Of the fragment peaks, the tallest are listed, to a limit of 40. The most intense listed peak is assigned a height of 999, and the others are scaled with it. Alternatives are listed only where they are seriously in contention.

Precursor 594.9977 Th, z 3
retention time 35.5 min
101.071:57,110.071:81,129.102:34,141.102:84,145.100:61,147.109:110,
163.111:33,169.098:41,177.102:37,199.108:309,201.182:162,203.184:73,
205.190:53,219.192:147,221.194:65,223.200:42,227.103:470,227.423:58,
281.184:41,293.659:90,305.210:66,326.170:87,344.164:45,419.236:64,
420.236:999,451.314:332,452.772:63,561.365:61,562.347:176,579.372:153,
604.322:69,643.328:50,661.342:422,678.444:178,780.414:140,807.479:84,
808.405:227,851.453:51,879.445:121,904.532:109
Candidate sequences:
1. [iTRAQ8plex]-DPSGFAPEVQK[iTRAQ8plex] [0.99]
Modifications: an iTRAQ 8-plex tag on the N-terminus and an iTRAQ 8-plex tag on K11
Matched intensity: 76%
Bonds covered: 9 of 10
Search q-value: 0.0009
Residues whose order the peaks leave open: P2-S3
What each peak is: Imm-Q at 101.071, internal PE-CO at 199.108, internal PE at 227.103, intact tag at 305.210, internal PEV at 326.170, b(1) at 420.236, y(1) at 451.314, y(5)(2+) at 452.772, y(2)-H2O at 561.365, y(2)-NH3 at 562.347, y(2) at 579.372, b(3) at 604.322, b(4)-H2O at 643.328, b(4) at 661.342, y(3) at 678.444, a(5) at 780.414, y(4) at 807.479, b(5) at 808.405, a(6) at 851.453, b(6) at 879.445, y(5) at 904.532

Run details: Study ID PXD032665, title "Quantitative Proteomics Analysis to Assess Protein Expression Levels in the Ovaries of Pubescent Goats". The analysed material came from Capra hircus. The sample: strain: Anhui white goat; material: ovary; itraq mix: prepubertal and pubertal ovaries. The proteins were cleaved with trypsin. Acquisition instrument: Q Exactive HF.